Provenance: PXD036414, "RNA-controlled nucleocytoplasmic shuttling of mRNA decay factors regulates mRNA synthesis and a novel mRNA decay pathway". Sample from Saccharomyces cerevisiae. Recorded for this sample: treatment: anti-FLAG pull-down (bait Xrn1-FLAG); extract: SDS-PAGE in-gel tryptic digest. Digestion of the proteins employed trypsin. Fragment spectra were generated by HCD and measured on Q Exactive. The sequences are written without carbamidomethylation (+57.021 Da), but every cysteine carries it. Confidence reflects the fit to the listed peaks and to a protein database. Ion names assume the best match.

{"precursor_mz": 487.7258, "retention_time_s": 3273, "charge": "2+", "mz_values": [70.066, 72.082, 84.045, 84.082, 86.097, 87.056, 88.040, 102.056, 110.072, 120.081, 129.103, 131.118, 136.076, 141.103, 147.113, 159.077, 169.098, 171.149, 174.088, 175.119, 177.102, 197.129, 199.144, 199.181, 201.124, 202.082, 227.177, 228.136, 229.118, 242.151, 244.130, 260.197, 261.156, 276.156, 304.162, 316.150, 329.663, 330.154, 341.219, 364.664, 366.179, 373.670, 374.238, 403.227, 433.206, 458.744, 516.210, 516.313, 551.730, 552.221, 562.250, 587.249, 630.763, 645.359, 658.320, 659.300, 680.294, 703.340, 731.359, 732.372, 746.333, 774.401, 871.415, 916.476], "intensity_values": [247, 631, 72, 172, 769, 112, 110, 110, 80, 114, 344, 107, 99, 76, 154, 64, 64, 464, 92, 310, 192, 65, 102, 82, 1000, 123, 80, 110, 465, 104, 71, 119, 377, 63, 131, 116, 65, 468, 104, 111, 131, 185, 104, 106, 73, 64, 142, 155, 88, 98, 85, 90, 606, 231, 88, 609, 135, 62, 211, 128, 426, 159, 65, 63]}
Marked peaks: 175.119: y(1); 304.162: y(2); 433.206: y(3); 562.250: y(4); 659.300: y(5); 330.154: y(5)²⁺; 746.333: y(6); 373.670: y(6)²⁺; 229.118: b(2); 316.150: b(3); 364.664: y(6)-H2O²⁺; 88.040: a(1); 201.124: a(2); 70.066: immonium P; 84.045: immonium E-H2O; 86.097: immonium L/I; 102.056: immonium E
Top candidate: DLSPEEQ(+0.98)R 99%
Mods: deamidation on Q7 | Molecular formula: C39H63N11O18 | Calculated monoisotopic mass: 973.4353 Da | Error: +1.8 ppm | Explained intensity: 43% | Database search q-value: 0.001 | Source protein: Deadenylation-dependent mRNA-decapping factor PAT1 (PAT1, P25644) | Residues: 253-260 | Organism: Saccharomyces cerevisiae | Measured neutral mass: 973.437 Da | Order taken from the database: D1-L2